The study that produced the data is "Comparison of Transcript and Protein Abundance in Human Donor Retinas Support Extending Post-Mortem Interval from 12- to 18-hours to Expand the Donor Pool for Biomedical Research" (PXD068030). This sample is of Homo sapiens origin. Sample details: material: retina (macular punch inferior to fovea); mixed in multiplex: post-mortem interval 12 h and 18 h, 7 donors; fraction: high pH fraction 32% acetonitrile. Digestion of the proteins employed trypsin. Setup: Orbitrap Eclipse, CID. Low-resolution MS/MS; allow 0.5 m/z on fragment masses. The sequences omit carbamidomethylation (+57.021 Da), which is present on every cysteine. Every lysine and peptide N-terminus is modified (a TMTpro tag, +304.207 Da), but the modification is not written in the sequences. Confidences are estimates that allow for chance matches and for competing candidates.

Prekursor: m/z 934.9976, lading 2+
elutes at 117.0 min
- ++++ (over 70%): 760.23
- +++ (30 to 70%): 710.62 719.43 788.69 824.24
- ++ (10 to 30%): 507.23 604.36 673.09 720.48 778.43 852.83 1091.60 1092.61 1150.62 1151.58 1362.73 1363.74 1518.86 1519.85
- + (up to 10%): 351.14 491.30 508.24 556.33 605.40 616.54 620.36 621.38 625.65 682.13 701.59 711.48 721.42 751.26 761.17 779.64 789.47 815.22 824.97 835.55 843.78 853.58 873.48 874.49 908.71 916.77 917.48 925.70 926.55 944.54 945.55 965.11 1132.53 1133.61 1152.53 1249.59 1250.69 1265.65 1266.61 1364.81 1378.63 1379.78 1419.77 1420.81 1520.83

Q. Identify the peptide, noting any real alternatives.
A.
  WLDPGAFGTLGVGAGF: 99%

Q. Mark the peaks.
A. 351.14 y4, 491.30 b1, 507.23 y6, 508.24 y6 iso1, 604.36 b2, 605.40 b2 iso1, 620.36 y7, 719.43 b3, 720.48 b3 iso1, 778.43 y9, 873.48 b5, 874.49 b5 iso1, 944.54 b6, 945.55 b6 iso1, 1091.60 b7, 1092.61 b7 iso1, 1132.53 y13-H2O, 1150.62 y13, 1249.59 b9, 1250.69 b9 iso1, 1265.65 y14, 1362.73 b10, 1363.74 b10 iso1, 1378.63 y15, 1419.77 b11, 1518.86 b12

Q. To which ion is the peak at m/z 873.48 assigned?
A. m/z 873.48: b5, the first 5 residues (WLDPG), charge 1+.

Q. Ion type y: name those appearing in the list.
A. y4, y6, y7, y9, y13, y14 and y15.

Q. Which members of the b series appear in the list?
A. b1, b2, b3, b5, b6, b7, b9, b10, b11 and b12.